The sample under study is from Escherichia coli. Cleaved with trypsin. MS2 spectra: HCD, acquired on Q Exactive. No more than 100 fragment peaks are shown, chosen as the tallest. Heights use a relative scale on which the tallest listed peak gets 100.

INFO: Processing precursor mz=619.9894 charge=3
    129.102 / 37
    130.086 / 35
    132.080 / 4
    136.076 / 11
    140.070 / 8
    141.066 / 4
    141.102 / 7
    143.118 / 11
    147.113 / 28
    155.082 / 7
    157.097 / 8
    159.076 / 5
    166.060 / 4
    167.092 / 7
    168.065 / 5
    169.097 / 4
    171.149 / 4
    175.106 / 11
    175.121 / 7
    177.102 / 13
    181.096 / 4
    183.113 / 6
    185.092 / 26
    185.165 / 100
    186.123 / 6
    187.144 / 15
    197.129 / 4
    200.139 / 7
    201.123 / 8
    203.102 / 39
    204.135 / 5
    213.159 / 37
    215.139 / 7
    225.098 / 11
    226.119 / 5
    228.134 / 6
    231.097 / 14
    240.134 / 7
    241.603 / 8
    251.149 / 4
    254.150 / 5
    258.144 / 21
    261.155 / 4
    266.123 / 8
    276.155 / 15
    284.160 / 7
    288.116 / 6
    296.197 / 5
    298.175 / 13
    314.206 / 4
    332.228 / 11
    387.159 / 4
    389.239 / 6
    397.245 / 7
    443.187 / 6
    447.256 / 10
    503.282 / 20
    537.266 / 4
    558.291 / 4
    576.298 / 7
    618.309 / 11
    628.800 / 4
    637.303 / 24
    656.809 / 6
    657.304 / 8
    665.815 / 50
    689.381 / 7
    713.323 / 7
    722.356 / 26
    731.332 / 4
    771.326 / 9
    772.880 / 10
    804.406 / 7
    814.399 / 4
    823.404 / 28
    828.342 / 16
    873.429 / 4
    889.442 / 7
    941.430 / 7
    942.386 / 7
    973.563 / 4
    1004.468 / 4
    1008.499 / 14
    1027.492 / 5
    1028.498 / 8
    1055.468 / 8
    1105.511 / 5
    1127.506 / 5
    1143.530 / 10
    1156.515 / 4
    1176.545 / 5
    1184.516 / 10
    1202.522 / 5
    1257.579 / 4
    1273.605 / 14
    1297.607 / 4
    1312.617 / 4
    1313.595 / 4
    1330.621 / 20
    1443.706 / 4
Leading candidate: IVTTLGPATDRDN(+0.98)NLEK
Reliability: 0.95
Bond coverage: 14 of 16
Protein: Pyruvate kinase II (pykA, P21599)
Precursor neutral mass: 1856.946 Da
Interpreted peaks:
y1-H2O 129.102
y1-NH3 130.086
PA-CO internal 141.102
y1 147.113
GP internal 155.082
PA internal 169.097
TT-CO internal 175.106
VT-H2O internal 183.113
TT-H2O internal 185.092
a2 185.165
TL-CO internal 187.144
TL-H2O internal 197.129
NL-CO internal 200.139
VT internal 201.123
TT internal 203.102
b2 213.159
TL internal 215.139
GPA internal 226.119
NL internal 228.134
y2-H2O 258.144
y2 276.155
ATD internal 288.116
b3-H2O 296.197
b3 314.206
DRD internal 387.159
y3 389.239
b4-H2O 397.245
y4 503.282
y5 618.309
y11^2+ 637.303
y12-H2O^2+ 656.809
y12-NH3^2+ 657.304
y12^2+ 665.815
y13^2+ 722.356
y14^2+ 772.880
y15-H2O^2+ 814.399
y15^2+ 823.404
y7 889.442
y8 1004.468
y9 1105.511
y10 1176.545
y11 1273.605
y12-H2O 1312.617
y12-NH3 1313.595
y12 1330.621
y13 1443.706